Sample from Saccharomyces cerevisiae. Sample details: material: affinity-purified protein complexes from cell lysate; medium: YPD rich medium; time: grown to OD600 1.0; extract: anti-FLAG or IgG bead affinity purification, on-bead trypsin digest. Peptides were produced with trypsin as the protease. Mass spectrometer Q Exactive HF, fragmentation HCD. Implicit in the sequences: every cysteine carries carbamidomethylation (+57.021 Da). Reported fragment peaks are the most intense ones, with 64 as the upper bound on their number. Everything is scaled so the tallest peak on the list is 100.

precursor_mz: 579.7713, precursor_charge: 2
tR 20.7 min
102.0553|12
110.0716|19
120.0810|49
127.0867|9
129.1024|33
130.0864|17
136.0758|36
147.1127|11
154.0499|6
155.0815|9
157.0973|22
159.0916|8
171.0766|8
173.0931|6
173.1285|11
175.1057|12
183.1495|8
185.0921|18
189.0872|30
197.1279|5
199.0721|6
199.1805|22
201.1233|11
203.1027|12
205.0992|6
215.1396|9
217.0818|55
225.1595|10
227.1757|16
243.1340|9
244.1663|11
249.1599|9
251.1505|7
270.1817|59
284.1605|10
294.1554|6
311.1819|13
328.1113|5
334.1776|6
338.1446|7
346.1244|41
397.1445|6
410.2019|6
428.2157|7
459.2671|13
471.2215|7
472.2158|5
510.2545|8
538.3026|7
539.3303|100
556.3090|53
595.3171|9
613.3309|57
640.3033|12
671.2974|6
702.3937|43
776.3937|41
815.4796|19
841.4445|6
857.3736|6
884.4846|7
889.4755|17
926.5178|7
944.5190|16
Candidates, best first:
* FGTDEVTFDK	90%
Calculated monoisotopic mass: 1157.5241 Da
Precursor mass error: +3.4 ppm
Matched intensity: 12%
Bonds covered: 3 of 9
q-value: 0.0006
Species: Saccharomyces cerevisiae
Measured neutral mass: 1157.528 Da
Peaks accounted for: 120.0810 imm(F), 129.1024 y1-18, 130.0864 y1-17, 102.0553 imm(E), 147.1127 y1, 510.2545 y4, 205.0992 b2